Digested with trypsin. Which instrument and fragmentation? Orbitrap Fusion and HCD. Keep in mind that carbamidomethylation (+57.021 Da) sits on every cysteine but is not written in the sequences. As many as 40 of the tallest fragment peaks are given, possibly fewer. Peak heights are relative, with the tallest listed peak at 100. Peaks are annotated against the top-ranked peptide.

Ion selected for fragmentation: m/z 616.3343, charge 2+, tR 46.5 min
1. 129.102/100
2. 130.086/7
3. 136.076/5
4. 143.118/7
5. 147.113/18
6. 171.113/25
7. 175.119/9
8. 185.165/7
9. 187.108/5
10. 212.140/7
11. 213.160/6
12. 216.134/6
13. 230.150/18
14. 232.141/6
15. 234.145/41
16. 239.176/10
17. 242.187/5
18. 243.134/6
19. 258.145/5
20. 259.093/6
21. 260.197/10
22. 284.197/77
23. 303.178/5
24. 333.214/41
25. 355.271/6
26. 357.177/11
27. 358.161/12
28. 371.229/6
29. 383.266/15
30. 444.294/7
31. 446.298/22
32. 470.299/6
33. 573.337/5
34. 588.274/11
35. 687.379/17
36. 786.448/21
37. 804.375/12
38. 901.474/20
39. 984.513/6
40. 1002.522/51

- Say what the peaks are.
  175.119: y1 | 232.141: y2 | 444.294: y4 | 573.337: y5 | 687.379: y6 | 786.448: y7 | 1002.522: y9 | 230.150: b2 | 984.513: y9-18 | 212.140: b2-18 | 357.177: internal NEI

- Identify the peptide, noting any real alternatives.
  * TKTDVNEIVGR - 99%

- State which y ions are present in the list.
  y1, y2, y4, y5, y6, y7 and y9.

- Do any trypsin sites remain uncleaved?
  Yes; the enzyme missed 1, after K2.

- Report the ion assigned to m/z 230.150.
  The peak at m/z 230.150 is assigned to b2, which represents the first 2 residues (TK), charge 1+.